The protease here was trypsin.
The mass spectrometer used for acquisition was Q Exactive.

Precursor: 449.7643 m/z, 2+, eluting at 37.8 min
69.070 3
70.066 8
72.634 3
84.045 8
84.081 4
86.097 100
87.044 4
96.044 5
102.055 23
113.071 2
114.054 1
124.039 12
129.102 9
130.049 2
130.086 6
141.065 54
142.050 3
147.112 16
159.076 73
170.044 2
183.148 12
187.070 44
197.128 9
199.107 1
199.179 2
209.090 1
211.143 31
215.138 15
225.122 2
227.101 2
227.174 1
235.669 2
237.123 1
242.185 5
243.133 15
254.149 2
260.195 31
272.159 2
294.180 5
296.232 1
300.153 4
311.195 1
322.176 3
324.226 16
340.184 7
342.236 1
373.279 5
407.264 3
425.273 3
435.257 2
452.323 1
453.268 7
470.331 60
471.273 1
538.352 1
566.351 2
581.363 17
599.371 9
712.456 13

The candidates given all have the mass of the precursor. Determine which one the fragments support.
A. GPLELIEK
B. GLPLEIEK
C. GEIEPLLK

Select C (GEIEPLLK). Matched b and y ion counts: 1 for A, 1 for B and 9 for C.

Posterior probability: 0.99
Labelled peaks: 86.097 (Imm-L/I) | 159.076 (a2) | 470.331 (y4) | 187.070 (b2) | 260.195 (y2) | 211.143 (internal-PL) | 102.055 (Imm-E) | 581.363 (y5-18) | 147.112 (y1) | 324.226 (internal-PLL) | 215.138 (internal-EI-28) | 243.133 (internal-EI) | 712.456 (y6) | 183.148 (internal-PL-28) | 129.102 (y1-18) | 599.371 (y5) | 84.045 (Imm-E-18) | 70.066 (Imm-P) | 340.184 (internal-IEP) | 453.268 (internal-IEPL) | 130.086 (y1-17) | 373.279 (y3) | 242.185 (y2-18) | 84.081 (Imm-K-17) | 300.153 (b3) | 322.176 (internal-IEP-18) | 235.669 (y4^2) | 199.179 (internal-LL-28) | 225.122 (internal-EI-18) | 272.159 (a3) | 227.101 (internal-EP) | 227.174 (internal-LL) | 209.090 (internal-EP-18) | 199.107 (internal-EP-28) | 452.323 (y4-18)